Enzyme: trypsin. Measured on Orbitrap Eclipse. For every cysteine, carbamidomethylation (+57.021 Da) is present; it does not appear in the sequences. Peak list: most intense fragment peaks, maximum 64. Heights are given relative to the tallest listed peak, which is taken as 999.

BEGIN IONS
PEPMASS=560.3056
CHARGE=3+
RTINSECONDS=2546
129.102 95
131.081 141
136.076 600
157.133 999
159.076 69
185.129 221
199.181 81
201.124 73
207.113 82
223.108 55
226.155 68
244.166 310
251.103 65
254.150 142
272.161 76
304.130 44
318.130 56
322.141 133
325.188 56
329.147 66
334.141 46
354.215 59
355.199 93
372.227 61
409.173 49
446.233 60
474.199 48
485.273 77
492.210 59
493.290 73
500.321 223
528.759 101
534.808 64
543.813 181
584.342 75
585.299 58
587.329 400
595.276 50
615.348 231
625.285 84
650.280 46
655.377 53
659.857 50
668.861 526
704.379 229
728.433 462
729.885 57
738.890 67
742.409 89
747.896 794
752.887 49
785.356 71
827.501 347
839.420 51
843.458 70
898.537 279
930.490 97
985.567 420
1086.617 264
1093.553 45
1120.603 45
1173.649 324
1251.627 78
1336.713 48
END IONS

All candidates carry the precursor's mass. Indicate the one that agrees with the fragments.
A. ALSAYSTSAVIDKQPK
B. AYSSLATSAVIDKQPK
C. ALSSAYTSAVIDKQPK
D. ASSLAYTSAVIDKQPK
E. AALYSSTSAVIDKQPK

It is A, ALSAYSTSAVIDKQPK. b and y ions that find a matching peak: 19 for A, 13 for B, 15 for C, 12 for D and 13 for E.

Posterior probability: 99%
Ion assignments: a2 (157.133) | y14^2 (747.896) | immonium Y (136.076) | y12^2 (668.861) | y6 (728.433) | y9 (985.567) | y11^2 (587.329) | y7 (827.501) | y11 (1173.649) | y2 (244.166) | y8 (898.537) | y10 (1086.617) | y5 (615.348) | y13^2 (704.379) | y4 (500.321) | b2 (185.129) | y10^2 (543.813) | b3-H2O (254.150) | internal SA-CO (131.081) | internal SAY (322.141) | y1-H2O (129.102) | y3-NH3 (355.199) | internal IDKQ (485.273) | b3 (272.161) | y9^2 (493.290) | internal LS (201.124) | internal SA (159.076) | y2-H2O (226.155) | y14-H2O^2 (738.890) | internal YS (251.103) | y10-H2O^2 (534.808) | y3 (372.227) | y3-H2O (354.215) | b4-H2O (325.188) | internal YS-CO (223.108) | y12-H2O^2 (659.857) | internal SAYS (409.173) | y12 (1336.713) | internal SAY-H2O (304.130)